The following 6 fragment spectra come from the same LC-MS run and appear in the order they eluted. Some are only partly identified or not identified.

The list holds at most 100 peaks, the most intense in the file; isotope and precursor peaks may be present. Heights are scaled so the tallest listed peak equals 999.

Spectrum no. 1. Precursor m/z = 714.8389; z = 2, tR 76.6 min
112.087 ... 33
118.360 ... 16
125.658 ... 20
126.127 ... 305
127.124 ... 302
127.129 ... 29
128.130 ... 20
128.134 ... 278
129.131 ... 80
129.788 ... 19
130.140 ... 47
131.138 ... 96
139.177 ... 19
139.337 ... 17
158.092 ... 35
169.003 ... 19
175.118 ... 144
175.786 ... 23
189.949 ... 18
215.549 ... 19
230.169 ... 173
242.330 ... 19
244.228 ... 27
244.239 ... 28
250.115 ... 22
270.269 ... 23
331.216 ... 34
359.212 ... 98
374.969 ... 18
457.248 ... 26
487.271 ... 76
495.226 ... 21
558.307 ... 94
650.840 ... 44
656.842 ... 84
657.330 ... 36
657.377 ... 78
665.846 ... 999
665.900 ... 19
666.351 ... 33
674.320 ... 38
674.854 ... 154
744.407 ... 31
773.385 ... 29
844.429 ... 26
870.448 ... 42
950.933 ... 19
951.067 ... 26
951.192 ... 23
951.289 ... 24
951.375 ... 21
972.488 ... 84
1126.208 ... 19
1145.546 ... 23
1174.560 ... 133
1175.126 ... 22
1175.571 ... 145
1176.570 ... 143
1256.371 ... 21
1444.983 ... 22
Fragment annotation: 175.118 y1; 359.212 b1; 487.271 b2; 558.307 b3; 657.377 b4; 744.407 b5; 158.092 y1-NH3; 674.320 y8-H3PO4; 773.385 y9-H3PO4; 844.429 y10-H3PO4; 972.488 y11-H3PO4; 870.448 b7-H3PO4; 331.216 a1; 665.846 prec-H3PO4++; 112.087 Imm-R-NH3; 230.169 intact tag; 126.127 tag reporter; 127.124 tag reporter; 127.129 tag reporter; 128.130 tag reporter; 128.134 tag reporter; 129.131 tag reporter; 130.140 tag reporter; 131.138 tag reporter; 666.351 prec-H3PO4++ M+1
Assignment: (tmt)-EQAVSGS(ph)ASGAR
How sure: 70%
Runners-up: (tmt)-EQAVSGSAS(ph)GAR 30%
The doubt is over which residue is modified.
Source protein: Uncharacterized protein (CHLRE_10g440550v5, A0A2K3DAH4); Residues: 2207-2218

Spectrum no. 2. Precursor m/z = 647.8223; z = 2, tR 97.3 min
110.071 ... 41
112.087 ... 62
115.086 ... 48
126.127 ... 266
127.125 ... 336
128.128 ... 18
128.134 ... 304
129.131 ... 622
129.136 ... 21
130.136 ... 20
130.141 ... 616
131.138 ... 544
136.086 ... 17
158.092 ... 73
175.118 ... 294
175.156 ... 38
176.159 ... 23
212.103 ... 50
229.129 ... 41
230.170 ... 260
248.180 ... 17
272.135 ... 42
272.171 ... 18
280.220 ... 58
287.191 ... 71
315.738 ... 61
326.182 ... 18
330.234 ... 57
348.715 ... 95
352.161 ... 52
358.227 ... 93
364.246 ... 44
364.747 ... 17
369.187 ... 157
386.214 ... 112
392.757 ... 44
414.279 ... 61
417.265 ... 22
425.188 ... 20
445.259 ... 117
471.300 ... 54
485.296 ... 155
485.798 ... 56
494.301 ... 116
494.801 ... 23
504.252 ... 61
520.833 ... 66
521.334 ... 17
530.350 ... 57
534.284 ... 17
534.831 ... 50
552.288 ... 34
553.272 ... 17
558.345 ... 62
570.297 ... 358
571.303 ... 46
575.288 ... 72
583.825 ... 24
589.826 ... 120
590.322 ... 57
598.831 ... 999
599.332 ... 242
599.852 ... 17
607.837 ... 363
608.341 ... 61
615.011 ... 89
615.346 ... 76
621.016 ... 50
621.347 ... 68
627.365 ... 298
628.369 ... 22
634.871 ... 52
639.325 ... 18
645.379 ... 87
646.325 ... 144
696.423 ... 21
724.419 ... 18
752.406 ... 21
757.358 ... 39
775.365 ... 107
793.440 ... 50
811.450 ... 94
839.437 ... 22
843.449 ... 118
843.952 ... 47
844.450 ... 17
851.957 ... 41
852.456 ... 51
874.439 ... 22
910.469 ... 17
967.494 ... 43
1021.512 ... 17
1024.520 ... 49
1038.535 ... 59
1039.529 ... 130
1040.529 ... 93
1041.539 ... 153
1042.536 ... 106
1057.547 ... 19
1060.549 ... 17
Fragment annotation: 175.118 y1; 386.214 y3; 570.297 y5; 287.191 b1; 358.227 b2; 445.259 b3; 558.345 b4; 158.092 y1-NH3; 272.135 y2-NH3; 369.187 y3-NH3; 552.288 y5-H2O; 553.272 y5-NH3; 639.325 y6-H3PO4; 752.406 y7-H3PO4; 839.437 y8-H3PO4; 910.469 y9-H3PO4; 627.365 b5-H3PO4; 724.419 b6-H3PO4; 811.450 b7-H3PO4; 330.234 a2; 417.265 a3; 530.350 a4; 598.831 prec-H3PO4++; 212.103 int. PN; 112.087 Imm-R-NH3; 230.170 intact tag; 126.127 tag reporter; 127.125 tag reporter; 128.128 tag reporter; 128.134 tag reporter; 129.131 tag reporter; 129.136 tag reporter; 130.136 tag reporter; 130.141 tag reporter; 131.138 tag reporter; 571.303 y5 M+1; 599.332 prec-H3PO4++ M+1; 628.369 b5-H3PO4 M+1
Assignment: (tmt)-GASLS(ph)PSPNR
How sure: 99%
Runners-up: none
Chemical formula: C48[13C]4H89N15[15N]O20P; Cleavages seen: 7 of 9; Source protein: Flagellar associated protein (CHLRE_06g268650v5, A0A2K3DN67); Residues: 310-319; Residues the ladder does not order: P6-S7, P8-N9

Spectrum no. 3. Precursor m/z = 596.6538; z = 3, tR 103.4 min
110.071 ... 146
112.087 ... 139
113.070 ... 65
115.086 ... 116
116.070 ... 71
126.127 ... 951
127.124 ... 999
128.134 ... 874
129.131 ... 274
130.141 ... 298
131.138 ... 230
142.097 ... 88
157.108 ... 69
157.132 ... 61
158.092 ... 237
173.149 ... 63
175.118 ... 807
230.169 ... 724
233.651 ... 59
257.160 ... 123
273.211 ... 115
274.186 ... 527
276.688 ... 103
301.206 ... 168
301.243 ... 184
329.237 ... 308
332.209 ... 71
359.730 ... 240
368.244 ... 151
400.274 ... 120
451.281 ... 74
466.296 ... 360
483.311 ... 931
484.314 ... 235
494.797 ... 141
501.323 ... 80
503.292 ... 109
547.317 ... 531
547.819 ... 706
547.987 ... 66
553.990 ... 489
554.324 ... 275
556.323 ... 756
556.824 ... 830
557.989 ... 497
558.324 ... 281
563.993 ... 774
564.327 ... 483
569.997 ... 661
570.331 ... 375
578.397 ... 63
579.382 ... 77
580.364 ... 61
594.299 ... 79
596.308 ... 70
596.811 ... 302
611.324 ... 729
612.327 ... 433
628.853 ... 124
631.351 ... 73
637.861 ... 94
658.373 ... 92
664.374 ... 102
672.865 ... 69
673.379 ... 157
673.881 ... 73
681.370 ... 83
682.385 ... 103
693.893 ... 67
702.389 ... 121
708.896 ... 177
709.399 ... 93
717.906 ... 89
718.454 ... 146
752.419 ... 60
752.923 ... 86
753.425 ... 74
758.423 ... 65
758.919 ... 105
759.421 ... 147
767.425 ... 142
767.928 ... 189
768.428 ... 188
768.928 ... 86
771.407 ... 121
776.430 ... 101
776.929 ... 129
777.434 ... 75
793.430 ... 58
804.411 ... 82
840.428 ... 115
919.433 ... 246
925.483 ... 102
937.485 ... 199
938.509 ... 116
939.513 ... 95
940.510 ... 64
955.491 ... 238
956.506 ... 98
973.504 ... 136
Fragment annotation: 175.118 y1; 274.186 y2; 503.292 y5; 631.351 y6; 702.389 y7; 329.237 b1; 466.296 b2; 233.651 b2++; 579.382 b3; 368.244 b4++; 157.108 y1-H2O; 158.092 y1-NH3; 257.160 y2-NH3; 771.407 y8-H3PO4; 955.491 y10-H3PO4; 681.370 y13-H3PO4++; 718.454 b4-NH3; 359.730 b4-NH3++; 451.281 b6-H2O++; 494.797 b7-H3PO4++; 637.861 b10-H3PO4++; 673.379 b11-H3PO4++; 708.896 b12-H3PO4++; 301.243 a1; 563.993 prec-H3PO4+++; 110.071 Imm-H; 112.087 Imm-R-NH3; 230.169 intact tag; 126.127 tag reporter; 127.124 tag reporter; 128.134 tag reporter; 129.131 tag reporter; 130.141 tag reporter; 131.138 tag reporter; 564.327 prec-H3PO4+++ M+1; 673.881 b11-H3PO4++ M+1; 709.399 b12-H3PO4++ M+1
Assignment: (tmt)-VHLRPSS(ph)AQSAAVR
How sure: 75%
Runners-up: (tmt)-VHLRPS(ph)SAQSAAVR 25%
The doubt is over which residue is modified.
Source protein: Uncharacterized protein (CHLRE_09g387912v5, A0A2K3DDV8); Residues: 803-816

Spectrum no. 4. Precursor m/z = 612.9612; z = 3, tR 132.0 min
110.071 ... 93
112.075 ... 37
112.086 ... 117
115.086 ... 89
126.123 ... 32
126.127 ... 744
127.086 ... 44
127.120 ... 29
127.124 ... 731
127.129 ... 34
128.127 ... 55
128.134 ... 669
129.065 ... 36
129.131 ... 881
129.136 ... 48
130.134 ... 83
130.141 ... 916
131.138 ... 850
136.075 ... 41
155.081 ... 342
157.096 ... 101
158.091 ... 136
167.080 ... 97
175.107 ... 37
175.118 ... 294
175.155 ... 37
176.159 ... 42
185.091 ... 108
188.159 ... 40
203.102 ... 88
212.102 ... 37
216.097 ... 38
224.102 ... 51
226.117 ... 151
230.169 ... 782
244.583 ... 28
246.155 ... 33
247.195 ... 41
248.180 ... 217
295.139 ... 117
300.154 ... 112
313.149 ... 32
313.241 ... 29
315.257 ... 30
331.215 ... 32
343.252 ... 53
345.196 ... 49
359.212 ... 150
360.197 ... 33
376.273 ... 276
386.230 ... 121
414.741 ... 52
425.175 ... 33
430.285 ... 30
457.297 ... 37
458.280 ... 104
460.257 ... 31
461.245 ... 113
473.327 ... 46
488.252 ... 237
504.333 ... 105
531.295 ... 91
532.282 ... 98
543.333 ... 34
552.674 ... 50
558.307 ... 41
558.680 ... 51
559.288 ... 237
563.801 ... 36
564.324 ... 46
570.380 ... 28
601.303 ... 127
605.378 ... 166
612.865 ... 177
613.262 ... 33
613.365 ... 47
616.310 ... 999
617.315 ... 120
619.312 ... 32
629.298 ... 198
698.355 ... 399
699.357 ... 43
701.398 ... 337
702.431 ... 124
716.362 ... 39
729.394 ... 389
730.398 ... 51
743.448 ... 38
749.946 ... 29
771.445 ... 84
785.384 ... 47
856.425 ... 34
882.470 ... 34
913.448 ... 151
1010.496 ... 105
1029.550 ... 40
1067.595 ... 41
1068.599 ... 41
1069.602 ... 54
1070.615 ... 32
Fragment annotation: 175.118 y1; 246.155 y2; 360.197 y3; 461.245 y4; 532.282 y5; 619.312 y6; 716.362 y7; 359.212 b1; 488.252 b2; 559.288 b3; 616.310 b4; 729.394 b5; 158.091 y1-NH3; 601.303 y6-H2O; 698.355 y7-H2O; 785.384 y8-H3PO4; 856.425 y9-H3PO4; 913.448 y10-H3PO4; 1010.496 y11-H3PO4; 331.215 a1; 460.257 a2; 531.295 a3; 701.398 a5; 226.117 int. PGA; 112.086 Imm-R-NH3; 230.169 intact tag; 126.123 tag reporter; 126.127 tag reporter; 127.120 tag reporter; 127.124 tag reporter; 127.129 tag reporter; 128.127 tag reporter; 128.134 tag reporter; 129.131 tag reporter; 129.136 tag reporter; 130.134 tag reporter; 130.141 tag reporter; 131.138 tag reporter; 617.315 b4 M+1; 699.357 y7-H2O M+1; 730.398 b5 M+1
Assignment: (tmt)-EEAGLPGAS(ph)PSATNAR
How sure: 75%
Runners-up: (tmt)-EEAGLPGASPS(ph)ATNAR 20%
The doubt is over which residue is modified.
Source protein: Fibrocystin-L (CHLRE_07g340450v5, A0A2K3DKH4); Residues: 4423-4438

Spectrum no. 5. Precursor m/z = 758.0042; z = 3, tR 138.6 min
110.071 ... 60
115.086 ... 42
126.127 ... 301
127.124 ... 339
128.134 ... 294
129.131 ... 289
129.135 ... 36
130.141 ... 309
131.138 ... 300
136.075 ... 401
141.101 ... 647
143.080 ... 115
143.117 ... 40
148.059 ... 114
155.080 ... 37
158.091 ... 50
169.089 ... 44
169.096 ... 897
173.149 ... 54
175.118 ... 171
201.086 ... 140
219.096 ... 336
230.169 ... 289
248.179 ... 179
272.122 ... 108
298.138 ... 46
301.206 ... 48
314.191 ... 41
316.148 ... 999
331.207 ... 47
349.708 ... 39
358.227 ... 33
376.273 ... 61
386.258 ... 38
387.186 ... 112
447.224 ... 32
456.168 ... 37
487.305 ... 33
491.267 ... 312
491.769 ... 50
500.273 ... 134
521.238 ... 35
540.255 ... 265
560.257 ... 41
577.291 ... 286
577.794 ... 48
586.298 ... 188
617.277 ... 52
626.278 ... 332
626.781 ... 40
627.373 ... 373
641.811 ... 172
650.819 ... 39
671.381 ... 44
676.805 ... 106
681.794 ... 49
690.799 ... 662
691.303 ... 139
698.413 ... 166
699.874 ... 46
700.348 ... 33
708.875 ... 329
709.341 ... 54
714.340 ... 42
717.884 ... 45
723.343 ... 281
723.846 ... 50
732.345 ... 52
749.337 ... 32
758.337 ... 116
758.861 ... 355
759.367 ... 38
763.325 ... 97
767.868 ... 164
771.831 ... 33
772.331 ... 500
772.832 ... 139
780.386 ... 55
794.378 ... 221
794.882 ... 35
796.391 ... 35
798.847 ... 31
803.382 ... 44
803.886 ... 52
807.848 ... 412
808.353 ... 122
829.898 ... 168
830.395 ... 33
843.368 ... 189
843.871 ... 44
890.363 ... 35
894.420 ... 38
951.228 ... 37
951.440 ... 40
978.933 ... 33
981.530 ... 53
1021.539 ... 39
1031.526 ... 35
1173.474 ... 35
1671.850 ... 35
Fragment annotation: 148.059 y1; 219.096 y2; 316.148 y3; 387.186 y4; 301.206 b1; 796.391 b5; 447.224 b6++; 540.255 b8++; 626.278 b10++; 690.799 b11++; 772.331 b12++; 807.848 b13++; 843.368 b14++; 978.933 b17++; 201.086 y2-H2O; 298.138 y3-H2O; 627.373 b4-H3PO4; 314.191 b4-H3PO4++; 698.413 b5-H3PO4; 349.708 b5-H3PO4++; 981.530 b8-H3PO4; 491.267 b8-H3PO4++; 560.257 b9-NH3++; 577.291 b10-H3PO4++; 617.277 b10-H2O++; 641.811 b11-H3PO4++; 681.794 b11-H2O++; 723.343 b12-H3PO4++; 763.325 b12-H2O++; 798.847 b13-H2O++; 794.378 b14-H3PO4++; 829.898 b15-H3PO4++; 894.420 b16-H3PO4++; 115.086 int. AA-CO; 141.101 int. AP-CO; 143.080 int. AA; 169.096 int. AP; 272.122 int. AAE; 456.168 int. PADGD; 136.075 Imm-Y; 230.169 intact tag; 126.127 tag reporter; 127.124 tag reporter; 128.134 tag reporter; 129.131 tag reporter; 129.135 tag reporter; 130.141 tag reporter; 131.138 tag reporter; 491.769 b8-H3PO4++ M+1; 577.794 b10-H3PO4++ M+1; 626.781 b10++ M+1; 691.303 b11++ M+1; 723.846 b12-H3PO4++ M+1; 772.832 b12++ M+1; 794.882 b14-H3PO4++ M+1; 808.353 b13++ M+1; 830.395 b15-H3PO4++ M+1; 843.871 b14++ M+1
Assignment: (tmt)-ASRT(ph)APADGDEYAAAEAPAE
How sure: 90%
Runners-up: (tmt)-AS(ph)RTAPADGDEYAAAEAPAE 5%
The doubt is over which residue is modified.
Chemical formula: C89[13C]4H144N24[15N]O39P; Cleavages seen: 13 of 19; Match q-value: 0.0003; Residues the ladder does not order: S2-A5, A7-D8, G9-D10, A15-E16

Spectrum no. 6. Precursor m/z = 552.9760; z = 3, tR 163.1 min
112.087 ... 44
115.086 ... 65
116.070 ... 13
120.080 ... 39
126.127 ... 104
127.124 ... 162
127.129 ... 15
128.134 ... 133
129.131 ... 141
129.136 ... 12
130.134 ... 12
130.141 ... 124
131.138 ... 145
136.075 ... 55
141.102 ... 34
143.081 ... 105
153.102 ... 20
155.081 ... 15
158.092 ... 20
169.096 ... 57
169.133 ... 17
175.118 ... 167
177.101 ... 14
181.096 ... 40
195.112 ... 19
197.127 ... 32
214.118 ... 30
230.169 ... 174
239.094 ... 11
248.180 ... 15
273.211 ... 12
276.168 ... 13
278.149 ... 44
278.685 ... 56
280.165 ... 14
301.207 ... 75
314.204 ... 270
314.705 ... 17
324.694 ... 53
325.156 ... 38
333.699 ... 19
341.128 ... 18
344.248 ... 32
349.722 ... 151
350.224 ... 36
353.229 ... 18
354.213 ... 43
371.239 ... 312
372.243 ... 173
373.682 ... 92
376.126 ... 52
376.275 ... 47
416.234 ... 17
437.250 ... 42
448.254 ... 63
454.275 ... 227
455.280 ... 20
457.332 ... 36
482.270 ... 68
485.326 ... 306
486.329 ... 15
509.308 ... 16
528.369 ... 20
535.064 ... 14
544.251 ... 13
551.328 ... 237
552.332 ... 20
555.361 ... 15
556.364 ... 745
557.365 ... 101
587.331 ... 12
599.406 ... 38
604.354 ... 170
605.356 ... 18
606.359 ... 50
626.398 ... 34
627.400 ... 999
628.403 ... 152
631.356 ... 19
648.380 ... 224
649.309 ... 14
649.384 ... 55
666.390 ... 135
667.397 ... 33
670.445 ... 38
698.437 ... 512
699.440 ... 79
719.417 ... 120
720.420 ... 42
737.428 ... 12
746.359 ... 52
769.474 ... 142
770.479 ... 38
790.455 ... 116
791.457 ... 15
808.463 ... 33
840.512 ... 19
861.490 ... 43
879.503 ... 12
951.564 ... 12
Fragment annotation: 175.118 y1; 371.239 y3; 649.309 y5; 325.156 y5++; 746.359 y6; 373.682 y6++; 301.207 b1; 485.326 b3; 556.364 b4; 627.400 b5; 698.437 b6; 769.474 b7; 840.512 b8; 158.092 y1-NH3; 353.229 y3-H2O; 354.213 y3-NH3; 454.275 y4-H3PO4; 551.328 y5-H3PO4; 276.168 y5-H3PO4++; 648.380 y6-H3PO4; 324.694 y6-H3PO4++; 719.417 y7-H3PO4; 790.455 y8-H3PO4; 861.490 y9-H3PO4; 273.211 a1; 344.248 a2; 457.332 a3; 528.369 a4; 599.406 a5; 670.445 a6; 115.086 int. AA-CO; 141.102 int. AP-CO; 143.081 int. AA; 169.096 int. AP; 169.133 int. PV-CO; 195.112 int. PP; 197.127 int. PV; 214.118 int. AAA; 376.126 int. PPT(ph); 112.087 Imm-R-NH3; 230.169 intact tag; 126.127 tag reporter; 127.124 tag reporter; 127.129 tag reporter; 128.134 tag reporter; 129.131 tag reporter; 129.136 tag reporter; 130.134 tag reporter; 130.141 tag reporter; 131.138 tag reporter; 372.243 y3 M+1; 455.280 y4-H3PO4 M+1; 486.329 b3 M+1; 552.332 y5-H3PO4 M+1; 557.365 b4 M+1; 628.403 b5 M+1; 649.384 y6-H3PO4 M+1; 699.440 b6 M+1; 720.420 y7-H3PO4 M+1; 770.479 b7 M+1; 791.457 y8-H3PO4 M+1
Assignment: (tmt)-AALAAAAAAPPT(ph)PVR
How sure: 90%
Runners-up: none
Chemical formula: C68[13C]4H123N19[15N]O22P; Cleavages seen: 11 of 14; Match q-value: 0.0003; Source protein: Uncharacterized protein (CHLRE_13g562250v5, A0A2K3CZ11); Residues: 291-305; Residues the ladder does not order: A2-L3, P11-T12, P13-V14

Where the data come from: Taxonomy: Chlamydomonas reinhardtii. The study asks how the kinase CDKL5 (LF5) is activated by LF2 and how its loss changes cilia in Chlamydomonas. Purified flagella from wild type and lf5 mutant cells, along with CDKL5 mutant and rescued strains, were compared by TMT-labelled proteomics and phosphoproteomics. Each run holds a TMT mix of several strains. Peptides were generated by digestion with trypsin. The fragmentation method was HCD.